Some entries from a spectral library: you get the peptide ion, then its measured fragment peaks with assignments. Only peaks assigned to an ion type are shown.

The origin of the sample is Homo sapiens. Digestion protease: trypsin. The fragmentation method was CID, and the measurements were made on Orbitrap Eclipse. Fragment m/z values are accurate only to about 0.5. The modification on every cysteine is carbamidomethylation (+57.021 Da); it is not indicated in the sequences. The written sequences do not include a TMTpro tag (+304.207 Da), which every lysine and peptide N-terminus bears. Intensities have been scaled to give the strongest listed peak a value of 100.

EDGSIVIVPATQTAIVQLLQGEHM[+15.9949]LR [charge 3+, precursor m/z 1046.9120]
549.28 12 b2
758.36 16 y6
806.46 18 b5
835.08 24 b14-H2O++
886.45 15 y7
905.49 25 b6
999.53 17 y8
1002.65 13 y18-H2O++
1011.75 26 y18++
1018.56 33 b7
1070.77 17 b18++
1117.71 100 b8 or y20++
1223.65 11 y10-NH3 or y22++
1240.63 16 y10
1241.77 11 y10 M+1
1339.83 20 y11
1353.05 12 b23++ or y25++
1452.79 12 y12
1482.72 13 b25++
Chance of being right: 0.99

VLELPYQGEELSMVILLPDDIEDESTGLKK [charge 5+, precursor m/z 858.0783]
442.48 17 y2++
451.33 20 y1
499.11 12 y3++
527.47 25 y4++
578.13 10 y5++
646.45 10 b3
743.53 10 y8++
759.54 40 b4
832.14 26 y17+++ or b12++
947.18 34 b14++
1003.79 68 b15++
1028.29 100 y13++ or y22+++
1060.33 83 b16++
1084.85 14 y14++
1116.89 78 b17++
Chance of being right: 0.99